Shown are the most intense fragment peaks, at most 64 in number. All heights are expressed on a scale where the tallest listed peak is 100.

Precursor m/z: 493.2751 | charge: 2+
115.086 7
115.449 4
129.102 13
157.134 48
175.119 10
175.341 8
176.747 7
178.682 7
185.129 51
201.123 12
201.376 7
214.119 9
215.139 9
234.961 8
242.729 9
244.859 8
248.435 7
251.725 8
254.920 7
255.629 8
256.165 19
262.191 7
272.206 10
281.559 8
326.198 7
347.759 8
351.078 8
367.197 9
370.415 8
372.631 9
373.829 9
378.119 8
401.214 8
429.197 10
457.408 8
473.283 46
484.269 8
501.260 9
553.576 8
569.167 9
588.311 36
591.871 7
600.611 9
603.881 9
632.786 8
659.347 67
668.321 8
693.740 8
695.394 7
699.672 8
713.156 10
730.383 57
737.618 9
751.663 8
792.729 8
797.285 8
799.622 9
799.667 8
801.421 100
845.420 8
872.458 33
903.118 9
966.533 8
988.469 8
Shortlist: {"LAAAADGLQR": 0.99}
Modifications: none
Chemical formula: C41H72N14O14
Share of listed intensity explained: 54%
From protein: PKD/REJ-like domain-containing protein (CHLRE_07g327950v5, A0A2K3DJN1)
Order not fixed by the main ion series: G7-Q9
Interpreted peaks: 157.134: a2; 175.119: y1; 185.129: b2; 214.119: internal-AAA; 256.165: b3; 401.214: y8++; 473.283: y4; 484.269: p-H2O++; 588.311: y5; 659.347: y6; 730.383: y7; 801.421: y8; 872.458: y9

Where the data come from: The sample material stems from Chlamydomonas reinhardtii. Recorded for this sample: material: soluble secretome of mating gametes; extract: SDS-PAGE gel slice, tryptic digest. Cleaved with trypsin. MS instrument: Orbitrap Fusion.